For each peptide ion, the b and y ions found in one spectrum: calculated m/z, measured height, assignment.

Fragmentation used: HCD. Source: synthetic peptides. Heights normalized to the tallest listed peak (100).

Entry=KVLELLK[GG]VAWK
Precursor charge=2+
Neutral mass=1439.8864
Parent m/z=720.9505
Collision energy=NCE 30
mz            Height [%]    label
=========================================
147.11        25            y1
228.17        23            b2
333.19        51            y2
341.25        17            b3
404.23        35            y3
470.30        16            b4
503.30        39            y4
554.86        3             b9^2
583.38        21            b5
607.37        9             y9^2
647.90        9             b10^2
656.90        5             y10^2
696.47        28            b6
745.44        47            y5
858.52        57            y6
938.60        17            b7
971.60        55            y7
1037.67       20            b8
1100.65       52            y8
1108.71       35            b9
1213.73       100           y9
1294.79       12            b10
1312.80       25            y10

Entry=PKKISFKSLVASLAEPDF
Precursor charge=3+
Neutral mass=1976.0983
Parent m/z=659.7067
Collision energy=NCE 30
mz            Height [%]    label
=========================================
166.09        33            y1
226.15        12            b2
281.11        16            y2
354.25        2             b3
378.17        100           y3
467.33        4             b4
507.21        2             y4
515.33        1             b9^2
564.86        5             b10^2
600.38        7             b11^2
643.90        12            b12^2
700.44        20            b13^2
701.43        10            b6
735.96        32            b14^2
800.48        62            b15^2
906.52        9             b17^2
1029.65       1             b9
1128.71       3             b10
1199.75       2             b11
1286.78       1             b12

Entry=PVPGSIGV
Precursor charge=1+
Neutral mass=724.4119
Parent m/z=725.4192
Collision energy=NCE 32
mz            Height [%]    label
=========================================
175.11        1             y2
197.13        5             b2
288.19        3             y3
351.20        2             b4
375.22        2             y4
432.25        1             y5
438.23        3             b5
529.30        100           y6
551.32        2             b6
628.37        3             y7

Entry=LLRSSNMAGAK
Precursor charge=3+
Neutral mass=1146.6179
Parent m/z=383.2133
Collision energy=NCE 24
mz            Height [%]    label
=========================================
147.11        34            y1
218.15        8             y2
227.18        4             b2
239.13        5             y5^2
275.17        43            y3
336.20        8             b6^2
346.21        74            y4
383.28        10            b3
401.72        5             b7^2
461.23        49            y9^2
477.25        30            y5
517.77        100           y10^2
557.34        11            b5
591.29        8             y6
671.38        60            b6
802.42        10            b7

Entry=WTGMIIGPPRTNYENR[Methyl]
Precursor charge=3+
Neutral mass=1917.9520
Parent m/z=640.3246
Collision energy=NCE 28
mz            Height [%]    label
=========================================
189.13        2             y1
288.13        7             b2
303.18        4             y2
345.16        3             b3
476.20        2             b4
580.79        12            y9^2
589.28        2             b5
609.30        45            y10^2
665.85        46            y11^2
722.39        29            y12^2
787.91        9             y13^2
816.42        100           y14^2
866.94        43            y15^2

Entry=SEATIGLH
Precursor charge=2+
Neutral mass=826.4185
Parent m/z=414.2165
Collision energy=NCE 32
mz            Height [%]    label
=========================================
156.08        100           y1
217.08        61            b2
269.16        13            y2
288.12        7             b3
326.18        45            y3
439.27        23            y4
540.31        17            y5
611.35        32            y6
740.39        1             y7

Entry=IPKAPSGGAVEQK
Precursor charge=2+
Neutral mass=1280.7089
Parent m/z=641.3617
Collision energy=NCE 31
mz            Height [%]    label
=========================================
147.11        6             y1
211.14        9             b2
275.17        7             y2
339.24        14            b3
404.21        3             y3
410.28        37            b4
436.73        8             y9^2
472.25        3             y10^2
503.28        3             y4
536.29        17            y11^2
584.82        72            y12^2
631.34        2             y6
688.36        6             y7
775.39        7             y8
779.44        2             b9
872.45        100           y9
878.51        3             b10
943.48        46            y10
1007.55       7             b11
1071.58       20            y11
1135.61       2             b12
1168.63       4             y12

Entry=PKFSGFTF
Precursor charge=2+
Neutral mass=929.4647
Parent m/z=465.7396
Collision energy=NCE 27
mz            Height [%]    label
=========================================
166.09        100           y1
226.15        24            b2
267.13        66            y2
332.68        4             b6^2
373.22        7             b3
383.20        19            b7^2
460.26        5             b4
517.28        8             b5
664.35        59            b6
705.32        3             y6
765.39        69            b7
833.42        14            y7

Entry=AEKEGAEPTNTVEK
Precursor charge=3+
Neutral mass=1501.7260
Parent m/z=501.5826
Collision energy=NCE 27
mz            Height [%]    label
=========================================
147.11        5             y1
201.09        14            b2
276.16        5             y2
293.65        4             b6^2
358.17        18            b7^2
375.22        3             y3
394.71        100           y7^2
406.69        3             b8^2
458.22        3             b4
476.27        6             y4
515.25        29            b5
586.28        25            b6
590.31        20            y5
651.83        20            y12^2
691.36        22            y6
715.33        31            b7
788.41        79            y7

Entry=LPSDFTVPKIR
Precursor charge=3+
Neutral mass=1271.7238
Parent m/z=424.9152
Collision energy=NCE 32
mz            Height [%]    label
=========================================
175.12        16            y1
211.14        4             b2
257.18        27            y4^2
288.20        8             y2
306.71        2             y5^2
357.24        2             y6^2
413.20        2             b4
416.30        11            y3
430.77        5             y7^2
488.28        4             y8^2
513.35        100           y4
531.80        12            y9^2
560.27        2             b5
580.33        8             y10^2
612.42        14            y5
713.47        20            y6
860.54        9             y7
975.56        7             y8
1062.59       10            y9

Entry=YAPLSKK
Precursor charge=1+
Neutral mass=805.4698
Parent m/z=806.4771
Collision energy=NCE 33
mz            Height [%]    label
=========================================
147.11        6             y1
235.11        11            b2
275.21        14            y2
332.16        13            b3
362.24        36            y3
445.24        3             b4
475.32        6             y4
532.28        4             b5
572.38        100           y5
643.41        9             y6
660.37        1             b6

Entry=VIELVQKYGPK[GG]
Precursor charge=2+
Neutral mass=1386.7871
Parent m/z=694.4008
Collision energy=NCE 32
mz            Height [%]    label
=========================================
213.16        95            b2
261.16        19            y1
342.20        100           b3
358.21        98            y2
415.23        71            y3
455.29        43            b4
467.26        8             y7^2
554.35        11            b5
578.29        49            y4
588.32        10            y9^2
706.39        56            y5
834.45        58            y6
933.52        73            y7
973.57        8             b8
1030.59       15            b9
1046.60       51            y8
1175.64       56            y9

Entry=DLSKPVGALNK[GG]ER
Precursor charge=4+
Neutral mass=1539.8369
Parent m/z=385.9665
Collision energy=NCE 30
mz            Height [%]    label
=========================================
175.12        41            y1
229.12        24            b2
273.65        5             y3^2
304.16        67            y2
330.67        7             y4^2
387.22        13            y5^2
422.74        9             y6^2
451.25        5             y7^2
541.30        15            b5
546.30        55            y3
549.31        39            y9^2
660.34        100           y4
697.39        7             b7
768.43        7             b8
773.43        22            y5
844.46        23            y6
901.48        62            y7
1000.55       15            y8

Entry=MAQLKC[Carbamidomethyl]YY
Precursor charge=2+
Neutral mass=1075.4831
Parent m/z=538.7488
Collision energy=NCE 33
mz            Height [%]    label
=========================================
182.08        100           y1
203.08        20            b2
331.14        26            b3
345.14        7             y2
444.23        8             b4
505.18        12            y3
633.27        30            y4
732.35        18            b6
746.35        27            y5
874.41        8             y6
895.42        11            b7
945.45        19            y7